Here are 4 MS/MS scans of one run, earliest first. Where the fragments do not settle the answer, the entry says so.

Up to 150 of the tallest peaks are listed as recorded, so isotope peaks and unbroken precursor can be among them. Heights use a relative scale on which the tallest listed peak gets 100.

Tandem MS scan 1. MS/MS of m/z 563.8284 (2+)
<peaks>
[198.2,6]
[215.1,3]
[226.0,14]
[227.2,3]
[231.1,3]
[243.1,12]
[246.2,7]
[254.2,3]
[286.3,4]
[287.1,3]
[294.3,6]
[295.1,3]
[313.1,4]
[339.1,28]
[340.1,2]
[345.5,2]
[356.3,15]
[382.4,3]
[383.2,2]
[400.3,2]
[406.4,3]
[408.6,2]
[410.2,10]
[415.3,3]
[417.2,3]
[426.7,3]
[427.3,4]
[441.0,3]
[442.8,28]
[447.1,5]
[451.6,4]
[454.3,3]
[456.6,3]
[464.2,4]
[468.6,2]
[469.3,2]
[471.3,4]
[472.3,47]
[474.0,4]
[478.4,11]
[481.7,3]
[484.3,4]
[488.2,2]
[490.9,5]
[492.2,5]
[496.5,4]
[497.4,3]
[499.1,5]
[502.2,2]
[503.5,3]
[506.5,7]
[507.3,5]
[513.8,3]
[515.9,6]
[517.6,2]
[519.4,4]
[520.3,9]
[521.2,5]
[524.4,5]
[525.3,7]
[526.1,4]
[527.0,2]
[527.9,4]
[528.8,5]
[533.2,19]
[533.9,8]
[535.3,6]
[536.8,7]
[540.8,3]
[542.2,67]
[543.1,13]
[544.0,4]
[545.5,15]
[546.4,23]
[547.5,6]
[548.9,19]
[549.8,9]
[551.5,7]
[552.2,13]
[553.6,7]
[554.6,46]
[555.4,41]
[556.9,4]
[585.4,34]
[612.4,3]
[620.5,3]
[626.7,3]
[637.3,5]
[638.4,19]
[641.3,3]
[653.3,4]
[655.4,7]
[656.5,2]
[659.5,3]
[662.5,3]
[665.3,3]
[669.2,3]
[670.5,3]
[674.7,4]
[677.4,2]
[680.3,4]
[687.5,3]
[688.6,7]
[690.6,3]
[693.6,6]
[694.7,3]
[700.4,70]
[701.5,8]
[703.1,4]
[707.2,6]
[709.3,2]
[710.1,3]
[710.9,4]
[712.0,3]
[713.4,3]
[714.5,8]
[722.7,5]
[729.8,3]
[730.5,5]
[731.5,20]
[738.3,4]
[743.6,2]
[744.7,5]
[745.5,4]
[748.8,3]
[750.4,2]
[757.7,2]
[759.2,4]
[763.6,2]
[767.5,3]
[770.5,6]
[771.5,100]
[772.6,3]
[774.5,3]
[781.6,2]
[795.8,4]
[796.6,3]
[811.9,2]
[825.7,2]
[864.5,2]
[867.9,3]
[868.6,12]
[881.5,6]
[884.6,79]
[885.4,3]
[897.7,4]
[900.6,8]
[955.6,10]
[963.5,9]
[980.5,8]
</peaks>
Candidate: K[Carbamyl]ALADLPEVK
How sure: 80%
Not ruled out: [Carbamyl]-KALADLPEVK (confidence 10%)
Too few site-determining ions to place the modification firmly.
Interpreted peaks under the best match: 243.1: b2, 246.2: y2, 339.1: b3-NH3, 356.3: b3, 410.2: b4-NH3, 427.3: b4, 442.8: y8++, 472.3: y4, 478.4: y9++, 525.3: b5-NH3, 526.1: b5-NH3 M+1, 542.2: b5, 543.1: b5 M+1, 554.6: p-H2O++, 585.4: y5, 638.4: b6-NH3, 700.4: y6, 701.5: y6 M+1, 771.5: y7, 772.6: y7 M+1, 881.5: b8, 884.6: y8, 885.4: y8 M+1, 955.6: y9, 963.5: b9-NH3, 980.5: b9

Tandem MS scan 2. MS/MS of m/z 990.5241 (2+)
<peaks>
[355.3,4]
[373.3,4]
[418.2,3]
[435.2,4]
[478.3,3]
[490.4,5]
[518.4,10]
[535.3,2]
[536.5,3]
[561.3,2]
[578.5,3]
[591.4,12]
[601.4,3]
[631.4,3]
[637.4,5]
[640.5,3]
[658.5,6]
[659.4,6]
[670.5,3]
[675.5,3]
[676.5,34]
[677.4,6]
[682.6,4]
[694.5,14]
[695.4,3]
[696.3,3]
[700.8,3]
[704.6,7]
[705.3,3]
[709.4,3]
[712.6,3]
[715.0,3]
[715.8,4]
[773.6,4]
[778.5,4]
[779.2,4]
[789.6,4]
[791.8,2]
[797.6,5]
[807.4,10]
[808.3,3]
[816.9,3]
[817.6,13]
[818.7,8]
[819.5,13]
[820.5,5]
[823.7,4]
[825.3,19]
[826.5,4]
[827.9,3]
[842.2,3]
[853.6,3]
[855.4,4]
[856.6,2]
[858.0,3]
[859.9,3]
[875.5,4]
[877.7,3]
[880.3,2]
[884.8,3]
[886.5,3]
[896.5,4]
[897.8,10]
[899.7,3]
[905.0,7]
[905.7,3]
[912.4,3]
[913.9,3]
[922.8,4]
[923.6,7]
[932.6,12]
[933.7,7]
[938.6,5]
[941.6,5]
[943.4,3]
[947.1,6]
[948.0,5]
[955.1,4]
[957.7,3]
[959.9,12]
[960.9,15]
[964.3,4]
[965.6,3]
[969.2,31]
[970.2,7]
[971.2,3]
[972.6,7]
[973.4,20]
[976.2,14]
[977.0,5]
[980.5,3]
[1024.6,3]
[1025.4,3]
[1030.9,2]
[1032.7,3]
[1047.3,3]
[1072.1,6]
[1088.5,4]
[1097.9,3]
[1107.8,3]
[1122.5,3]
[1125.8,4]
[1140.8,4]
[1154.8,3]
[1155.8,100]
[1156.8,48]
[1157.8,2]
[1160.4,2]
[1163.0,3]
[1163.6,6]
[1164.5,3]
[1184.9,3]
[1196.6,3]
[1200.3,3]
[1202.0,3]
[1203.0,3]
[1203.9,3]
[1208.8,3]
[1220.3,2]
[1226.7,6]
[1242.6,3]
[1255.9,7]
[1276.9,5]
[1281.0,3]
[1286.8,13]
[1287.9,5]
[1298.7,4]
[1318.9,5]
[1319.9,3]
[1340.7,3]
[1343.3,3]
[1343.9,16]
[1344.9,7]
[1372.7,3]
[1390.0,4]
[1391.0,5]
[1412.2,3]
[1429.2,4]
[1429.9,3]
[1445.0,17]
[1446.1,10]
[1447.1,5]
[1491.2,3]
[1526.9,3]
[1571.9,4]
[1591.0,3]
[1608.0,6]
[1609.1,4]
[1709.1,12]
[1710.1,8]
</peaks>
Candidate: [Carbamidomethyl]-TITYTGMPAGILLTVEDK
How sure: 70%
Not ruled out: something unlisted (confidence 30%)
Interpreted peaks: 355.3: b3-H2O, 490.4: y4, 518.4: b4-H2O, 536.5: b4, 591.4: y5, 637.4: b5, 676.5: b6-H2O, 677.4: b6-H2O M+1, 694.5: b6, 695.4: b6 M+1, 704.6: y6, 807.4: b7-H2O, 808.3: b7-H2O M+1, 817.6: y7, 818.7: y7 M+1, 825.3: b7, 826.5: b7 M+1, 1032.7: b10-H2O, 1155.8: y11, 1156.8: y11 M+1, 1163.6: b11, 1164.5: b11 M+1, 1286.8: y12, 1287.9: y12 M+1, 1343.9: y13, 1344.9: y13 M+1, 1445.0: y14, 1446.1: y14 M+1, 1608.0: y15, 1609.1: y15 M+1, 1709.1: y16, 1710.1: y16 M+1

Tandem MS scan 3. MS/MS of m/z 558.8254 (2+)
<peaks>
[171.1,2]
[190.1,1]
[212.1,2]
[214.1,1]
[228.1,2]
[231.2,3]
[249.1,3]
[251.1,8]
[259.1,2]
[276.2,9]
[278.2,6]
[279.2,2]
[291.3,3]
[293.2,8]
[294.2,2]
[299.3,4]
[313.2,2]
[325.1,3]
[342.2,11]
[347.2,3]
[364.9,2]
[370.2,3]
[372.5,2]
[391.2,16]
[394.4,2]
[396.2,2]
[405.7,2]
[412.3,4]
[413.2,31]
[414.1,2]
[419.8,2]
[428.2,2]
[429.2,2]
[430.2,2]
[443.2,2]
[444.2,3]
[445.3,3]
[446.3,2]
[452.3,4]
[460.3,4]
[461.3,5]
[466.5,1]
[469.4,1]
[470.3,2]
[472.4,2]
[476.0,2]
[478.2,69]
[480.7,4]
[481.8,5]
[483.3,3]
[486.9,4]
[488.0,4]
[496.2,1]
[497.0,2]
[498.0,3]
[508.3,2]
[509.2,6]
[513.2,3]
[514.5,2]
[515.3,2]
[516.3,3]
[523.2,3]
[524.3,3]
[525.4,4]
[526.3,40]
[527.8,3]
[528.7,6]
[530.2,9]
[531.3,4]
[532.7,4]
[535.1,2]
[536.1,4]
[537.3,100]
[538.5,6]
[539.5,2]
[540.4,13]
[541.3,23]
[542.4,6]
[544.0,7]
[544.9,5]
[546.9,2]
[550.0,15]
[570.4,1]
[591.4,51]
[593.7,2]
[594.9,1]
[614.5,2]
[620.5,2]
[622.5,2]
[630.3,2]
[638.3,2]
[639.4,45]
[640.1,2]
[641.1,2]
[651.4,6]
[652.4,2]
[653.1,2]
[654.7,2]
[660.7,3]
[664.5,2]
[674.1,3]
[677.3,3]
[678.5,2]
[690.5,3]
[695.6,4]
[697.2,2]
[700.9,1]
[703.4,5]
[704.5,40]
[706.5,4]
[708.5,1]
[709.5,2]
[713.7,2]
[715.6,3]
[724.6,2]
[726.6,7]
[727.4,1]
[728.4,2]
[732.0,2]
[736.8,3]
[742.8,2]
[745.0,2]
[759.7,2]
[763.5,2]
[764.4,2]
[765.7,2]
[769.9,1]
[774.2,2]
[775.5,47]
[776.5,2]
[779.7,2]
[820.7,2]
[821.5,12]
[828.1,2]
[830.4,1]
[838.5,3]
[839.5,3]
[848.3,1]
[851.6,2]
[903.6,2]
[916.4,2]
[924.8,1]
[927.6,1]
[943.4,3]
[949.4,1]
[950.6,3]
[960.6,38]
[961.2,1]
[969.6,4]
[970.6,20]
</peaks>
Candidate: [Carbamyl]-LGQAIISLMK
How sure: 90%
Molecular formula: C49H89N13O14S; Order not shown by the fragments: G2-Q3
Interpreted peaks: 278.2: y2, 325.1: b3-NH3, 342.2: b3, 391.2: y3, 413.2: b4, 414.1: b4 M+1, 460.3: y4-H2O, 461.3: y4-NH3, 478.2: y4, 526.3: b5, 550.0: p-H2O++, 591.4: y5, 639.4: b6, 704.5: y6, 775.5: y7, 776.5: y7 M+1, 821.5: b8-H2O, 839.5: b8, 960.6: y9, 970.6: b9

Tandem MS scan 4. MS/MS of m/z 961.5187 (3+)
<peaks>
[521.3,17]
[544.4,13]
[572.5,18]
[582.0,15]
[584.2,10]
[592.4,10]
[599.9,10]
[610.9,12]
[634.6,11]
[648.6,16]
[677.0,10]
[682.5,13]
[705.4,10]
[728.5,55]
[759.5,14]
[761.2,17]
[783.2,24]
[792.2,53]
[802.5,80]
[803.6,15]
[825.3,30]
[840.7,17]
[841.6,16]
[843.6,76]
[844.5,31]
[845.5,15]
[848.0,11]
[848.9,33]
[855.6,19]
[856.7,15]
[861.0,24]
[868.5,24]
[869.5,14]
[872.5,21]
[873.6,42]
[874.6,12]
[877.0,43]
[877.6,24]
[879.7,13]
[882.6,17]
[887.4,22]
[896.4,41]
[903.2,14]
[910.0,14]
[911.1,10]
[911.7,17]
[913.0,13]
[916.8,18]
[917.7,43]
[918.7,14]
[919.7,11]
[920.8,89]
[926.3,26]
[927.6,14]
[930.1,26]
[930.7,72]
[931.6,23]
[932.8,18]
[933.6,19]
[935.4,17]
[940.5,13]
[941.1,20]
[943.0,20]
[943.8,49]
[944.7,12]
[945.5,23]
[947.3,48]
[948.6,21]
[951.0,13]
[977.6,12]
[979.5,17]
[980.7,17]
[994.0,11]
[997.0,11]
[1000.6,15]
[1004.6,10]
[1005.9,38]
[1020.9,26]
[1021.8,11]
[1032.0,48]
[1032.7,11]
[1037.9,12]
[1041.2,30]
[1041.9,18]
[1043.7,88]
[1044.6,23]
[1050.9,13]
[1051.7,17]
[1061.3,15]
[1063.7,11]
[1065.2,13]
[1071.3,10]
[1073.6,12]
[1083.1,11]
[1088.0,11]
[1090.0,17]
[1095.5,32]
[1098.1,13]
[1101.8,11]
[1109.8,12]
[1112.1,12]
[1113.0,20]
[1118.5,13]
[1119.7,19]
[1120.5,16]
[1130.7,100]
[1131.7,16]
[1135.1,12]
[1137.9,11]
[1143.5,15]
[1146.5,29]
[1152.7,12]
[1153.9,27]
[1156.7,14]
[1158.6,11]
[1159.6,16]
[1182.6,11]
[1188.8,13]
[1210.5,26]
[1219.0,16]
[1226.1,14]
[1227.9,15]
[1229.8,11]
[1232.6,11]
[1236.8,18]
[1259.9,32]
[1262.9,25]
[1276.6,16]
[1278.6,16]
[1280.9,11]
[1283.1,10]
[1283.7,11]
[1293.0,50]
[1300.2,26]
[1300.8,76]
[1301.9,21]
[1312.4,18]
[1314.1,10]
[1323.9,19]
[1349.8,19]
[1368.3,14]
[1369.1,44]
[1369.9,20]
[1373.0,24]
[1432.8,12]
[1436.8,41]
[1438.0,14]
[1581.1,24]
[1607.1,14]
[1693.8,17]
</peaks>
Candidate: [Carbamyl]-AALFDQLAGISGIPILLDTSDPEEIIK
How sure: 85%
Not ruled out: something unlisted (confidence 15%)
Molecular formula: C130H212N30O43; Order not shown by the fragments: A1-L3, F4-L7, G9-I10, P14-L16, L17-S20, P22-I25
Interpreted peaks: 728.5: y6, 792.2: y14++, 802.5: b7, 803.6: b7 M+1, 843.6: y7, 844.5: y7 M+1, 848.9: y15++, 855.6: b8-H2O, 873.6: b8, 874.6: b8 M+1, 877.0: y16++, 917.7: b18-H2O++, 920.8: y17++, 930.7: y8 or b9, 1005.9: y19++, 1020.9: b20++, 1041.2: y20++, 1043.7: b10, 1044.6: b10 M+1, 1130.7: b11, 1131.7: b11 M+1, 1259.9: y11, 1293.0: y24++, 1300.8: b13, 1301.9: b13 M+1, 1312.4: b25++, 1369.1: b26++

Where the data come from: This sample is of Bacillus subtilis subsp. subtilis str. 168 origin. The sample: strain: 168 trp+; material: cells; extract: Lys-C digest; method: LTQ Orbitrap Elite, CID. The data were collected using CID fragmentation. The fragment scans are low resolution (about ±0.5 m/z).